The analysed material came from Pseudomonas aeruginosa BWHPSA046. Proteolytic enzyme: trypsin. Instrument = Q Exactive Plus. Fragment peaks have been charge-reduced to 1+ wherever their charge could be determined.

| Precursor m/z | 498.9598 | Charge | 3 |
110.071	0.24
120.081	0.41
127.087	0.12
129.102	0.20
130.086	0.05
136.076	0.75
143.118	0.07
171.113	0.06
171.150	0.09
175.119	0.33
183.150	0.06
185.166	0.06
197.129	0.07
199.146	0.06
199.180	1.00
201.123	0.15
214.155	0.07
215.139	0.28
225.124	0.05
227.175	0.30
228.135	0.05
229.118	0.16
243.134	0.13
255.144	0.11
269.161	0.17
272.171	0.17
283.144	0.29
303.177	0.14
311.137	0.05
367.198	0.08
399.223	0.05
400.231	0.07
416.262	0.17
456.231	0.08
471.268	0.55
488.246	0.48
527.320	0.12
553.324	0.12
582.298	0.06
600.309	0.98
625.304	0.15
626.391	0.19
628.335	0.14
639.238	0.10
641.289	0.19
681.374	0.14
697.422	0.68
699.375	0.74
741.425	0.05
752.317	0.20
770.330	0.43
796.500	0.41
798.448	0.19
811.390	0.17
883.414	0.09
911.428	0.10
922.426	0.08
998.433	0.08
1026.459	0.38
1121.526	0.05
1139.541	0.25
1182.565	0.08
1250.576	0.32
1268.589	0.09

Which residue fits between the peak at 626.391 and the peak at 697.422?
Observed difference: 71.031. Matching residue: alanine (A). Residue mass: 71.037.

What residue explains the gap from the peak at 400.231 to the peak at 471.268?
Gap: 71.037 | Match: alanine (A) | Residue mass: 71.037

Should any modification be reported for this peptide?
Modifications to report: none.

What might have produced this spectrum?
KLGVEVAVVEAQPR
Probability: 99%
Competing matches: none in contention

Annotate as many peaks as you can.
175.119	y1
255.144	y2-NH3
272.171	y2
399.223	internal LGVE
400.231	y3
471.268	y4
527.320	b5
582.298	y5-H2O
600.309	y5
626.391	b6
681.374	y6-H2O
697.422	b7
699.375	y6
796.500	b8
798.448	y7

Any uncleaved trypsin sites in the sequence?
Uncut after K1; total 1.

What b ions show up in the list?
b5, b6, b7 and b8.

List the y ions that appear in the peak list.
y1, y2, y3, y4, y5, y6 and y7.

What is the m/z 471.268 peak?
For m/z 471.268, the assignment is y4: the last 4 residues (AQPR), charge 1+.